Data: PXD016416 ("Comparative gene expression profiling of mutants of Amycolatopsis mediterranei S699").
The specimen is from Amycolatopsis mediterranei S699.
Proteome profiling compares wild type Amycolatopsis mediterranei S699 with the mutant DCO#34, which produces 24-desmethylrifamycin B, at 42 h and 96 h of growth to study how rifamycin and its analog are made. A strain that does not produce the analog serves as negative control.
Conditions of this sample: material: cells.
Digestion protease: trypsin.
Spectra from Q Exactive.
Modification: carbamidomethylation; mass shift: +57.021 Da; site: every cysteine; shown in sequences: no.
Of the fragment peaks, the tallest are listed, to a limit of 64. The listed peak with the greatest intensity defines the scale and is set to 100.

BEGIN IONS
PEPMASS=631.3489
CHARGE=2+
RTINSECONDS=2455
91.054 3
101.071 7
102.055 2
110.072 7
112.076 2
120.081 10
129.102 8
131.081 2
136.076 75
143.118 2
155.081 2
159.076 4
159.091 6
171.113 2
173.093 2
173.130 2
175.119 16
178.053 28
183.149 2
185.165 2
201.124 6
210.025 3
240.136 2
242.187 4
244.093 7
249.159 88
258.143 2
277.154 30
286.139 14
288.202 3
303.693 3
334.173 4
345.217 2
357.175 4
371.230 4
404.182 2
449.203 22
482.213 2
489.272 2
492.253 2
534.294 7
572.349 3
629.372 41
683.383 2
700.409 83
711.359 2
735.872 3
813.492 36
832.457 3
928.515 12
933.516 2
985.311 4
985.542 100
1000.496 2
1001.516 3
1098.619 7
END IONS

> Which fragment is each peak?
175.119 = y1, 288.202 = y2, 572.349 = y5, 629.372 = y6, 700.409 = y7, 813.492 = y8, 928.515 = y9, 985.542 = y10, 1098.619 = y11, 277.154 = b2, 334.173 = b3, 449.203 = b4, 683.383 = y7-17, 249.159 = a2, 143.118 = LG-28 internal, 171.113 = LG internal, 286.139 = LGD internal, 357.175 = GDIA internal, 101.071 = imm. Q, 136.076 = imm. Y

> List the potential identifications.
YLGDIAGGQVIR
Confidence: high, 99%

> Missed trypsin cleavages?
None were missed.